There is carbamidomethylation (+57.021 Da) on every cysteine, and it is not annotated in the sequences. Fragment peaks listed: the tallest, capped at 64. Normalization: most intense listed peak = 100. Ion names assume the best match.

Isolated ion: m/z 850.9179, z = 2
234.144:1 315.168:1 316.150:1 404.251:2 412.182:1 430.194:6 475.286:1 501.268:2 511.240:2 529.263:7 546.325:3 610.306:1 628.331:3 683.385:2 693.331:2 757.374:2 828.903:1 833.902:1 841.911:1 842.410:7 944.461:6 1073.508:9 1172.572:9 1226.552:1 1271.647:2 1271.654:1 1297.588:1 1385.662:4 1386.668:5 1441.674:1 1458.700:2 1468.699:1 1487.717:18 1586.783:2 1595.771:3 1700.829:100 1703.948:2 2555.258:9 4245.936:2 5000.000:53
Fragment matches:
234.144 y2 +SK
404.251 y4 +GI
475.286 y5 +A
546.325 y6 +A
683.385 y7 +H
944.461 y9 +TC
1073.508 y10 +E
1172.572 y11 +V
1271.647 y12 +V
1386.668 y13 +D
1487.717 y14 +T
1586.783 y15 +V
315.168 b3 +NVT
430.194 b4 +D
529.263 b5 +V
628.331 b6 +V
757.374 b7 +E
1226.552 b11
1297.588 b12 +A
412.182 b4-H2O
501.268 a5
841.911 precursor-H2O²⁺
842.410 precursor-NH3²⁺
1700.829 precursor
316.150 internal VTD
Putative peptide: NVTDVVETCHAAGISK
Probability correct: 99%
Modified residues: only the fixed ones; Chemical formula: C70H117N21O26S; Monoisotopic mass: 1699.8199 Da; Precursor error: +0.8 ppm; Bonds covered: 12 of 15; Precursor neutral mass: 1699.821 Da

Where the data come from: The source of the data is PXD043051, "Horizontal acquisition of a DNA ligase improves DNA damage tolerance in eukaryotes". Taxonomy: Adineta vaga. Proteolysis was carried out with trypsin. Measurements were performed with timsTOF Pro as the instrument.